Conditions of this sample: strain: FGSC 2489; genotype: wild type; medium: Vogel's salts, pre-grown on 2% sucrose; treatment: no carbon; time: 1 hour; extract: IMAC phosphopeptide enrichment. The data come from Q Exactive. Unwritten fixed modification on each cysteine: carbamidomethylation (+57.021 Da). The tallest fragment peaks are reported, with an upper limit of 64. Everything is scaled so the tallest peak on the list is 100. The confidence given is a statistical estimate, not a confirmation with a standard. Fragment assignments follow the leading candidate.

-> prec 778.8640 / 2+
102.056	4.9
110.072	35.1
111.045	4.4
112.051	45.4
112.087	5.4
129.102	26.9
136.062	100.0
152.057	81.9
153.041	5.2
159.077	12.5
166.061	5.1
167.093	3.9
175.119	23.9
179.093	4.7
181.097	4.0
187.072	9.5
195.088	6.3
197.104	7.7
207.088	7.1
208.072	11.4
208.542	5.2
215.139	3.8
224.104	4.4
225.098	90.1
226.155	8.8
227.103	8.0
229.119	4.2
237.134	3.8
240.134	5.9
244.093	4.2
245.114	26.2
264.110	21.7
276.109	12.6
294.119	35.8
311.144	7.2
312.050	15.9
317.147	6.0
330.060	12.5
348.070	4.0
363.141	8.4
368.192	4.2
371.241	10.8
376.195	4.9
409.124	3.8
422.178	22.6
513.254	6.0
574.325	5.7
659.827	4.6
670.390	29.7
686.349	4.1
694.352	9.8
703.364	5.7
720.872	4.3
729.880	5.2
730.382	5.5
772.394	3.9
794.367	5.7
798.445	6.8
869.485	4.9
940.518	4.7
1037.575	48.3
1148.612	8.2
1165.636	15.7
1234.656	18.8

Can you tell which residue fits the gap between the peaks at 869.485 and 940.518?
The match is alanine (A): gap 71.033, residue mass 71.037.

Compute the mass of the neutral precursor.
Take the m/z, subtract 1.00728, multiply what remains by 2, and you get 1555.713 Da.

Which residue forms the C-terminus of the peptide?
R, arginine.

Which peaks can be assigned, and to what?
y1 (175.119); y3 (371.241); y6 (670.390); y7 (798.445); y8 (869.485); y9 (940.518); y10 (1037.575); y11 (1165.636); b2 (225.098); y11-NH3 (1148.612); y12-H3PO4 (1234.656); b2-H2O (207.088); b3-H3PO4 (294.119); b4-H3PO4 (422.178); a2 (197.104); prec-H3PO4^2+ (729.880); PAA internal (240.134); QPAA internal (368.192); immonium H (110.072); immonium R-NH3 (112.087); prec-H3PO4^2+ isotope (730.382)

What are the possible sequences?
{"SHS[Phospho]QPAAQPTTPVR": "secure"}

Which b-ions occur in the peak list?
b2.